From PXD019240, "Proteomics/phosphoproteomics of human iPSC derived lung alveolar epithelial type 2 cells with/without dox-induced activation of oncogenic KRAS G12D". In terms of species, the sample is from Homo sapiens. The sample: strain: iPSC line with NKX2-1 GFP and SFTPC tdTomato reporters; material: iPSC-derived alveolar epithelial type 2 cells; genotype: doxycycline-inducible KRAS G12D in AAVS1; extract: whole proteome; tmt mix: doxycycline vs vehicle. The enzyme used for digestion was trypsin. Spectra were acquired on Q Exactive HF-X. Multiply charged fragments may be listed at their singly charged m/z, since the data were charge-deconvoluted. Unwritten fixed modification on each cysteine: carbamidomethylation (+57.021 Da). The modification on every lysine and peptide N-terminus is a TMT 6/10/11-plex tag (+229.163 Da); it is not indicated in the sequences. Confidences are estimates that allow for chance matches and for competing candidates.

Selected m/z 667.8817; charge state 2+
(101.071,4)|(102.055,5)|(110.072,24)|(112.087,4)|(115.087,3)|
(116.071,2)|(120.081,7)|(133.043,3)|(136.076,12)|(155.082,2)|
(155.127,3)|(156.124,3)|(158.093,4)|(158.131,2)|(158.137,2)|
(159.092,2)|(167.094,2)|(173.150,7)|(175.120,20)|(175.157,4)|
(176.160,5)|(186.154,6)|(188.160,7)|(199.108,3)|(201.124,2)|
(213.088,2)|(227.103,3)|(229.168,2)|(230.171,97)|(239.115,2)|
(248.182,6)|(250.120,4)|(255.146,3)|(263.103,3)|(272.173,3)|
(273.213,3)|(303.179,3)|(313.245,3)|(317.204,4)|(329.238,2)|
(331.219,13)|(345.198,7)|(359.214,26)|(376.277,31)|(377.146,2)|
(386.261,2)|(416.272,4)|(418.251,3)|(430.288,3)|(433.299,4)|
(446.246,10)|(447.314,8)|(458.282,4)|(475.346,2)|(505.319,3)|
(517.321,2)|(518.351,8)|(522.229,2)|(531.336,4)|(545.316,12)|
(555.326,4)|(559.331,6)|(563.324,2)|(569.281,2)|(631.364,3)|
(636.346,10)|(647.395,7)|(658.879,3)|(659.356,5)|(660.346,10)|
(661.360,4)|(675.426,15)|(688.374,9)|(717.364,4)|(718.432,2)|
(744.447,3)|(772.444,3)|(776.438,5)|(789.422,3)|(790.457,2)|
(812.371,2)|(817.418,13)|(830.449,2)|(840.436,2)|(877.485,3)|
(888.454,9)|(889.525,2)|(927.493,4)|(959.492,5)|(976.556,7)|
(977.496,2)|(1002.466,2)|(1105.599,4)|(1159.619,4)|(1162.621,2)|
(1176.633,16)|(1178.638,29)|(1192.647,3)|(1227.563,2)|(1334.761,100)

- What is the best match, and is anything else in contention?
  ESLEEAAK
Est. probability: 99%

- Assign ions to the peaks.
  376.277 = y1; 447.314 = y2; 518.351 = y3; 647.395 = y4; 776.438 = y5; 889.525 = y6; 976.556 = y7; 359.214 = b1; 446.246 = b2; 559.331 = b3; 688.374 = b4; 817.418 = b5; 888.454 = b6; 959.492 = b7; 430.288 = y2-NH3; 331.219 = a1; 418.251 = a2; 531.336 = a3; 789.422 = a5; 658.879 = p-H2O^2; 1334.761 = p; 102.055 = imm E; 230.171 = whole tag

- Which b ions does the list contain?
  b1, b2, b3, b4, b5, b6 and b7.

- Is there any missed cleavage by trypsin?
  No.